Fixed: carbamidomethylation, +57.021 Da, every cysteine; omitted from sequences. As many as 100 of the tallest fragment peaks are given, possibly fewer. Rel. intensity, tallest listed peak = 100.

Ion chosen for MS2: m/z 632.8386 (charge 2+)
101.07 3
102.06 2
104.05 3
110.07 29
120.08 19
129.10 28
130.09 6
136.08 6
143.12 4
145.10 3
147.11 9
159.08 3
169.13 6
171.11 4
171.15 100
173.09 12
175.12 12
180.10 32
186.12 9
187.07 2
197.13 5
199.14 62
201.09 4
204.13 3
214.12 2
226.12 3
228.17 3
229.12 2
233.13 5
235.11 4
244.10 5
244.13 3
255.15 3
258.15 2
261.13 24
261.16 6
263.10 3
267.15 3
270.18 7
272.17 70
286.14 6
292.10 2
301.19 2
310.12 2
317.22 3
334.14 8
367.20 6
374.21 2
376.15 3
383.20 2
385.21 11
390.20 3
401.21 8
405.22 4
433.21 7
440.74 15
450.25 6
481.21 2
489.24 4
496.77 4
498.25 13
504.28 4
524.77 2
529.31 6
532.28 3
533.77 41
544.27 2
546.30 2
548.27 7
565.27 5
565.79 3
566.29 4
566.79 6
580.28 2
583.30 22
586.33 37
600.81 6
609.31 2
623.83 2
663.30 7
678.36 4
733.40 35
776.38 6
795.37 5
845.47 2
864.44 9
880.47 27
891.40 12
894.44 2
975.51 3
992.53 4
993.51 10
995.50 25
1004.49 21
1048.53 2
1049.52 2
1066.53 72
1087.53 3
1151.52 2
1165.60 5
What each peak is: 175.12 (y1); 272.17 (y2); 401.21 (y3); 529.31 (y4); 586.33 (y5); 733.40 (y6); 367.20 (y6^2); 880.47 (y7); 440.74 (y7^2); 995.50 (y8); 498.25 (y8^2); 1066.53 (y9); 533.77 (y9^2); 1165.60 (y10); 583.30 (y10^2); 199.14 (b2); 270.18 (b3); 385.21 (b4); 532.28 (b5); 993.51 (b9); 255.15 (y2-NH3); 383.20 (y3-H2O); 1048.53 (y9-H2O); 1049.52 (y9-NH3); 524.77 (y9-H2O^2); 171.15 (a2); 504.28 (a5); 623.83 (precursor-H2O^2); 143.12 (internal VA-CO); 159.08 (internal AD-CO); 171.11 (internal VA); 186.12 (internal GK); 187.07 (internal AD); 235.11 (internal DF-CO); 258.15 (internal KE); 263.10 (internal DF); 286.14 (internal VAD); 334.14 (internal ADF); 433.21 (internal VADF); 481.21 (internal ADFF); 102.06 (Imm-E); 120.08 (Imm-F)
Peptide: VVADFFGKEPR
Chance of being right: 0.99
Modifications: none; Elemental formula: C59H89N15O16; Precursor error: +1.2 ppm; Matched intensity: 65%; Species: Photorhabdus laumondii; Order not fixed by the main ion series: none
Probably co-isolated: IM[Oxidation]IDLDGTENK, charge 2, m/z 632.81; its peaks: 147.11 (y1); 261.13 (b2); 261.16 (y2); 374.21 (b3); 390.20 (y3); 489.24 (b4); 548.27 (y5); 663.30 (y6); 776.38 (y7); 891.40 (y8); 1004.49 (y9); 1151.52 (y10)

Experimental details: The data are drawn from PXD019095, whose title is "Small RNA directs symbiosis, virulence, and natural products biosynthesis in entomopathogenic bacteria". The sample was obtained from Photorhabdus laumondii. Digestion enzyme: trypsin. Recorded on Q Exactive.